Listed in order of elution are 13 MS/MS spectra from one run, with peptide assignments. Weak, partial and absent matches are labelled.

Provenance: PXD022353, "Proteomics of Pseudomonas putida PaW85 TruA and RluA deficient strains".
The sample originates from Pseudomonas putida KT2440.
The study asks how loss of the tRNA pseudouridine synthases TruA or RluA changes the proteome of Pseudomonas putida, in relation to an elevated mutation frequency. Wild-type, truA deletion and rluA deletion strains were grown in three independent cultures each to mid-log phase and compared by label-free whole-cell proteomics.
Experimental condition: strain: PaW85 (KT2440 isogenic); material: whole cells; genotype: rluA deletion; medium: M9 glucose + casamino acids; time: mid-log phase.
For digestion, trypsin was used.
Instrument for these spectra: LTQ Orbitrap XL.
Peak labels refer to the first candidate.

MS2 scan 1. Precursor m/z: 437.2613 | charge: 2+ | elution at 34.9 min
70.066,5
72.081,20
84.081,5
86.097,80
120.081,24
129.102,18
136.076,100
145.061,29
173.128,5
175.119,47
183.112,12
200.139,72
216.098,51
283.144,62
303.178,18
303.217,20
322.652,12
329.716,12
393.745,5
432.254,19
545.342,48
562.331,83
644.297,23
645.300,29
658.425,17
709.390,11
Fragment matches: 84.08 -> imm K-NH3; 86.10 -> imm L/I; 145.06 -> b2; 175.12 -> y1; 216.10 -> b3; 303.22 -> y2; 329.72 -> y5 2+; 393.75 -> y7 2+; 432.25 -> y3; 545.34 -> y4; 658.43 -> y5
Plausible peptides:
1) SGALIEKR [0.99]
Modified residues: none
Molecular formula: C37H68N12O12
Calculated mass: 872.5080 Da
Precursor error: +0.1 ppm
Backbone bonds with an ion: 7 of 7
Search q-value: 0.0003
Species: Pseudomonas putida
Residues the ladder does not order: none

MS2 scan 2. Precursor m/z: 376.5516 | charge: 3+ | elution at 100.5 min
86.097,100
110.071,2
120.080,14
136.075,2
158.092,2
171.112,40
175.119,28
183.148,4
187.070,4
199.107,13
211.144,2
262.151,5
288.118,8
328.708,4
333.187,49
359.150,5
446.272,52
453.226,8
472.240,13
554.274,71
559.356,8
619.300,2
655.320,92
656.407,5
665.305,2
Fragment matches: 86.10 -> imm L/I; 158.09 -> y1-NH3; 175.12 -> y1; 183.15 -> int PL-CO; 187.07 -> int DA; 211.14 -> int PL; 262.15 -> y2; 288.12 -> int TDA; 328.71 -> y6 2+; 333.19 -> y3; 446.27 -> y4; 472.24 -> b5; 559.36 -> y5; 656.41 -> y6
Plausible peptides:
1) LTDAAPLIASR [0.99]
Modified residues: none
Molecular formula: C49H86N14O16
Calculated mass: 1126.6346 Da
Precursor error: -1.5 ppm
Backbone bonds with an ion: 6 of 10
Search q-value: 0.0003
Species: Pseudomonas putida
Residues the ladder does not order: L1-A5

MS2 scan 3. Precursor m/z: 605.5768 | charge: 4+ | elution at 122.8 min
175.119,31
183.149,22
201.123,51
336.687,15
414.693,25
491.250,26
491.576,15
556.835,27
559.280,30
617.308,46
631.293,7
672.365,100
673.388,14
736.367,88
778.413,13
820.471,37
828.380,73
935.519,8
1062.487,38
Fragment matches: 175.12 -> y1; 414.69 -> y8 2+; 491.25 -> y14 3+; 559.28 -> y5; 631.29 -> y12 2+; 673.39 -> b7; 736.37 -> y14 2+; 820.47 -> b8; 828.38 -> y8; 1062.49 -> y10
Plausible peptides:
1) AGLKVGFFKPIAQPHPGDTGPER [0.90]
Modified residues: none
Molecular formula: C111H171N31O30
Calculated mass: 2418.2808 Da
Precursor error: -1.1 ppm
Backbone bonds with an ion: 8 of 22
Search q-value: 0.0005
Species: Pseudomonas putida
Residues the ladder does not order: A1-F7, P10-I11, A12-Q13, P14-H15, P16-D18, T19-E22

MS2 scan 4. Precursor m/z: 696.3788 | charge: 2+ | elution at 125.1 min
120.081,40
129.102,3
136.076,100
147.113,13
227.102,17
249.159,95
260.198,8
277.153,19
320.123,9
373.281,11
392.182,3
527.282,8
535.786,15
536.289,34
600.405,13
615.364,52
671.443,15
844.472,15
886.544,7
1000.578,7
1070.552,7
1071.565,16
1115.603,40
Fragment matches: 129.10 -> y1-H2O; 136.08 -> imm Y; 147.11 -> y1; 249.16 -> a2; 260.20 -> y2; 277.15 -> b2; 373.28 -> y3; 392.18 -> b3; 600.41 -> y6; 671.44 -> y7; 886.54 -> y9; 1000.58 -> y10; 1115.60 -> y11
Plausible peptides:
1) YLDNSQAGAVLLK [0.99]
Modified residues: none
Molecular formula: C62H102N16O20
Calculated mass: 1390.7456 Da
Precursor error: -1.9 ppm
Backbone bonds with an ion: 8 of 12
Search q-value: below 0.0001
Species: Pseudomonas putida
Residues the ladder does not order: Y1-L2, S5-Q6, G8-V10

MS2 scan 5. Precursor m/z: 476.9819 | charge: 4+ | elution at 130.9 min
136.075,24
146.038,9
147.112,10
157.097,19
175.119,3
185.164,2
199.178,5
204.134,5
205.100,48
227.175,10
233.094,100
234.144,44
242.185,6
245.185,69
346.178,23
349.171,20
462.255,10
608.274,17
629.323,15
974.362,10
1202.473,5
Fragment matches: 136.08 -> imm Y; 147.11 -> y1; 234.14 -> y2; 242.19 -> b2; 349.17 -> y3; 462.26 -> y4; 608.27 -> b9 2+
Plausible peptides:
1) LKYMYTHYDLDLDSK [0.90]
Modified residues: none
Molecular formula: C87H129N19O27S
Calculated mass: 1903.9026 Da
Precursor error: -2.2 ppm
Backbone bonds with an ion: 6 of 14
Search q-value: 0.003
Species: Pseudomonas putida
Residues the ladder does not order: L1-K2, Y3-D9, L10-D11

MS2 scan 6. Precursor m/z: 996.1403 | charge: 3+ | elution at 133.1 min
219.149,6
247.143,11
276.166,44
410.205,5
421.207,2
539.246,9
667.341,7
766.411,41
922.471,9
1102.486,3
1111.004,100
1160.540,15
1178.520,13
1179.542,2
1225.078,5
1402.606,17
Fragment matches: 219.15 -> a2; 247.14 -> b2; 276.17 -> y2; 410.21 -> b3; 421.21 -> int YEK; 539.25 -> b4; 667.34 -> b5; 766.41 -> b6; 1102.49 -> y20-NH3 2+; 1111.00 -> y20 2+; 1160.54 -> y21 2+; 1178.52 -> y10; 1402.61 -> y12
Plausible peptides:
1) VFYEKVPAGDTYTISHSSTSYVYDTR [0.90]
Modified residues: none
Molecular formula: C135H196N32O45
Calculated mass: 2985.4032 Da
Precursor error: -1.4 ppm
Backbone bonds with an ion: 8 of 25
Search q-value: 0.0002
Species: Pseudomonas putida
Residues the ladder does not order: V1-F2, P7-I14, S15-H16, S17-D24, T25-R26

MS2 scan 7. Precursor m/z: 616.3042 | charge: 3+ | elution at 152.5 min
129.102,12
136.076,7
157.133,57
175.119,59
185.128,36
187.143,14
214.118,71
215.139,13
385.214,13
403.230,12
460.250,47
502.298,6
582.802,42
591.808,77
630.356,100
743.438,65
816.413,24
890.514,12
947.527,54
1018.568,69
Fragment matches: 136.08 -> imm Y; 157.13 -> a2; 175.12 -> y1; 185.13 -> b2; 385.21 -> y3-H2O; 403.23 -> y3; 460.25 -> y4; 582.80 -> y12-H2O 2+; 591.81 -> y12 2+; 630.36 -> y6; 816.41 -> y8
Plausible peptides:
1) ALEYGMPPTAGEGIGIDR [0.90]
Modified residues: none
Molecular formula: C80H127N21O27S
Calculated mass: 1845.8931 Da
Precursor error: -1.3 ppm
Backbone bonds with an ion: 7 of 17
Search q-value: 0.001
Species: Pseudomonas putida
Residues the ladder does not order: A1-L2, E3-M6, P7-A10, G11-E12, G13-I14, I16-D17
Looks chimeric with: VNAGFIQVIDR (2+), giving 214.12 -> b2; 502.30 -> y4; 743.44 -> y6; 947.53 -> y8; 1018.57 -> y9

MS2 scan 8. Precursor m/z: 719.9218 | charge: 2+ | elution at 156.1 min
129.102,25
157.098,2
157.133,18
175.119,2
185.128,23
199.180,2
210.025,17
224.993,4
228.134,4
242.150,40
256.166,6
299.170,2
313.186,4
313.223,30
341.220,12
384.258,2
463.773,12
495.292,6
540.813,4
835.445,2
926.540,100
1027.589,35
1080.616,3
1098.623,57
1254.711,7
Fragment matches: 129.10 -> int GV-CO; 157.10 -> int GV; 157.13 -> a2; 175.12 -> y1; 185.13 -> b2; 228.13 -> int NI; 242.15 -> b3; 313.22 -> a4; 341.22 -> b4; 384.26 -> y3-NH3; 463.77 -> y8 2+; 495.29 -> b6-H2O; 540.81 -> y10-H2O 2+; 926.54 -> y8; 1027.59 -> y9; 1080.62 -> y10-H2O; 1098.62 -> y10; 1254.71 -> y12
Plausible peptides:
1) ALGVATPTVNNILR [0.90]
Modified residues: none
Molecular formula: C63H111N19O19
Calculated mass: 1437.8304 Da
Precursor error: -0.9 ppm
Backbone bonds with an ion: 6 of 13
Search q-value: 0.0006
Species: Pseudomonas putida
Residues the ladder does not order: A1-L2, P7-L13

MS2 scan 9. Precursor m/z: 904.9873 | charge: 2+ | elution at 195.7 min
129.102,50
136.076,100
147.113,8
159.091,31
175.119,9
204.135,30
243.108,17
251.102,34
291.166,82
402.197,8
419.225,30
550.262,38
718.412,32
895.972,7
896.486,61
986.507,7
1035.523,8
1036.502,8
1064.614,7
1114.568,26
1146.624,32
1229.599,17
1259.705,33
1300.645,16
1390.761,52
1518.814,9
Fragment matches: 129.10 -> y1-H2O; 136.08 -> imm Y; 147.11 -> y1; 204.14 -> y2; 243.11 -> int QN; 251.10 -> int SY; 291.17 -> y3; 402.20 -> y4-NH3; 419.23 -> y4; 550.26 -> y5; 895.97 -> p-H2O 2+; 896.49 -> p-NH3 2+; 1146.62 -> b10; 1259.71 -> b11; 1390.76 -> b12; 1518.81 -> b13
Plausible peptides:
1) RSLQNIALSYLMQSGK [0.90]
Modified residues: none
Molecular formula: C78H133N23O24S
Calculated mass: 1807.9615 Da
Precursor error: -0.8 ppm
Backbone bonds with an ion: 6 of 15
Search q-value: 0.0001
Species: Pseudomonas putida
Residues the ladder does not order: R1-Y10

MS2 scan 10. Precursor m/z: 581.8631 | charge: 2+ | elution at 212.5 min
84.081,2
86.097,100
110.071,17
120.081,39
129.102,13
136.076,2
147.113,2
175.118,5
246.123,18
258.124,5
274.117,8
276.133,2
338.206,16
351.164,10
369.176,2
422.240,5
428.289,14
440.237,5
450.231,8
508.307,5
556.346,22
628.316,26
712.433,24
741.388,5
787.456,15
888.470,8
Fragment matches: 84.08 -> imm K-NH3; 86.10 -> imm L/I; 129.10 -> y1-H2O; 147.11 -> y1; 338.21 -> b3; 428.29 -> y4; 508.31 -> b5; 556.35 -> y6; 712.43 -> y8
Plausible peptides:
1) [-17.0265]-QLLLGVGAPLAK [0.75]
2) [-17.0265]-QLILGVGAPLAK [0.25]
The I/L forms fit the peaks equally well.

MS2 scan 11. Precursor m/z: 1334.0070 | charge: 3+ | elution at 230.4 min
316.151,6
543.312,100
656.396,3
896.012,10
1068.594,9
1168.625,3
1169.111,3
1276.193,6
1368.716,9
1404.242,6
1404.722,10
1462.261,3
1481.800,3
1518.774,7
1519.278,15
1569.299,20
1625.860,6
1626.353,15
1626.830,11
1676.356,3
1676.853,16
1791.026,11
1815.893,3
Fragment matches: 316.15 -> int SID; 543.31 -> y5; 656.40 -> y6; 896.01 -> y17 2+; 1068.59 -> y11; 1168.63 -> y24 2+; 1368.72 -> y28 2+; 1404.24 -> y29 2+; 1481.80 -> y14; 1518.77 -> y31 2+; 1519.28 -> y31 2+ iso1; 1569.30 -> y32 2+; 1625.86 -> y33 2+; 1626.35 -> y33 2+ iso1; 1676.36 -> y34 2+; 1791.03 -> y17
Plausible peptides:
1) AVSIDYTLTNDAGETIDSSAGGAPLVYLHGAGNIIPGLEK [0.90]
Modified residues: none
Molecular formula: C176H279N45O61
Calculated mass: 3999.0113 Da
Precursor error: -3.0 ppm
Backbone bonds with an ion: 12 of 39
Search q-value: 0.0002
Species: Pseudomonas putida
Residues the ladder does not order: A1-Y6, N10-D11, G13-I16, D17-A23, P24-V26, Y27-H29, G30-I34, P36-K40

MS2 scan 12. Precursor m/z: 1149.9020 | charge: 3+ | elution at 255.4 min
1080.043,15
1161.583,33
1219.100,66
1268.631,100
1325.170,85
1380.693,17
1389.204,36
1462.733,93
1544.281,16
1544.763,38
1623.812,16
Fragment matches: 1080.04 -> y18 2+; 1161.58 -> y19 2+; 1219.10 -> y20 2+; 1268.63 -> y21 2+; 1325.17 -> y22 2+; 1380.69 -> y23-NH3 2+; 1389.20 -> y23 2+; 1462.73 -> y12; 1544.28 -> y25 2+
Plausible peptides:
1) TTGTYFQLVDYSQIRPDLNDVDMSLWLTR [0.90]
Modified residues: none
Molecular formula: C154H235N39O49S
Calculated mass: 3446.6817 Da
Precursor error: +0.7 ppm
Backbone bonds with an ion: 8 of 28
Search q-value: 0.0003
Species: Pseudomonas putida
Residues the ladder does not order: T1-T4, Y5-F6, S12-D17, L18-R29

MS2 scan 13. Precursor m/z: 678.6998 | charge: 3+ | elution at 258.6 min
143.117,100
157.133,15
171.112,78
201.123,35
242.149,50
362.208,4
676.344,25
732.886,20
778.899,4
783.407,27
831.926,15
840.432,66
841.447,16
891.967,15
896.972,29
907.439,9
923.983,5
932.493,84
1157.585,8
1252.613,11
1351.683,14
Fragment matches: 143.12 -> a2; 171.11 -> b2; 201.12 -> y2-NH3; 242.15 -> b3; 676.34 -> y12 2+; 732.89 -> y13 2+; 783.41 -> y14 2+; 840.43 -> y15 2+; 896.97 -> y16 2+; 923.98 -> y17-NH3 2+; 932.49 -> y17 2+; 1252.61 -> y11; 1351.68 -> y12
Plausible peptides:
1) AVALNTLVEEAERYLGSAK [0.90]
Modified residues: none
Molecular formula: C89H148N24O30
Calculated mass: 2033.0793 Da
Precursor error: -0.9 ppm
Backbone bonds with an ion: 7 of 18
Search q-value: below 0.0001
Species: Pseudomonas putida
Residues the ladder does not order: A1-V2, E9-K19